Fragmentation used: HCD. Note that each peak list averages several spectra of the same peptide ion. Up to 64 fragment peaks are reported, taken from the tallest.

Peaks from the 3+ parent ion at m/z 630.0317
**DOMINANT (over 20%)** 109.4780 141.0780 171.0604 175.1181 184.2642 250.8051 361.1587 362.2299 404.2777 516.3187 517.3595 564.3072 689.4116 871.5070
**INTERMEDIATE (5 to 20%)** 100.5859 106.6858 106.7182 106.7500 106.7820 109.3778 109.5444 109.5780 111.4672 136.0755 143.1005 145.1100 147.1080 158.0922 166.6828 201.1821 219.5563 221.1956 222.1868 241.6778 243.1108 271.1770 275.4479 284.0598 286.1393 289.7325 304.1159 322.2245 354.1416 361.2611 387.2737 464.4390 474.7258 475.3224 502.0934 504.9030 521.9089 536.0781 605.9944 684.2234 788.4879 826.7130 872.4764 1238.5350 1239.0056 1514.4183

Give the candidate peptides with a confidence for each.
[iTRAQ8plex]-VLGDVTQGNALEVLR, near certain

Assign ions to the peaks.
y1-NH3 at 158.0922; y1 at 175.1181; internal-GNA at 243.1108; y2-NH3 at 271.1770; internal-LGD at 286.1393; y3 at 387.2737; b1 at 404.2777; y4 at 516.3187; b2 at 517.3595; b4 at 689.4116; b5 at 788.4879; y8 at 871.5070

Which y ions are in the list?
y1, y3, y4 and y8.

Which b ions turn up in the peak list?
b1, b2, b4 and b5.

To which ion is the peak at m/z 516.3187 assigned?
The ion observed at m/z 516.3187 is y4. It represents the last 4 residues (EVLR), charge 1+.